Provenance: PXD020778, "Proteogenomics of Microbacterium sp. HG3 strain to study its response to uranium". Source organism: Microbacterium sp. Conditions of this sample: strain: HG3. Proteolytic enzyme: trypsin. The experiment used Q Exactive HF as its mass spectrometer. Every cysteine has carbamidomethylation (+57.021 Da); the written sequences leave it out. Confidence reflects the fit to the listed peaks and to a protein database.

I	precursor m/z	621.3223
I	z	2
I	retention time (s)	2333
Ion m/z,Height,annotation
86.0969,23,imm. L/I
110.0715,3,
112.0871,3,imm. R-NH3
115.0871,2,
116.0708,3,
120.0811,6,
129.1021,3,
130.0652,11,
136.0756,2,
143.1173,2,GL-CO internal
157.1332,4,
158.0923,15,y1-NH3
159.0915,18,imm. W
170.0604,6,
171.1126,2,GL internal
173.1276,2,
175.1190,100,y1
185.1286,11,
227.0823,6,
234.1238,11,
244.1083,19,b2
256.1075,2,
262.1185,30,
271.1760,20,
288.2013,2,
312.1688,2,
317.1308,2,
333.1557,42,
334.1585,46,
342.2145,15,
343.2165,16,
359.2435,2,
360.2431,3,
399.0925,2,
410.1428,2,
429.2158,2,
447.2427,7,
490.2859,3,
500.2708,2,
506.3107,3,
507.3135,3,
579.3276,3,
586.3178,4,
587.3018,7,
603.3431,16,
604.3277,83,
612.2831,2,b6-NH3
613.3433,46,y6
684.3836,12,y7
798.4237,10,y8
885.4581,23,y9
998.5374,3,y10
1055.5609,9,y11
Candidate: WGLSNAPAAAQR, very strong, 99%
Elemental formula: C54H84N18O16; Precursor mass error: -1.0 ppm; Matched intensity: 42%; Bond coverage: 7 of 11; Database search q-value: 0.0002; Precursor neutral mass: 1240.630 Da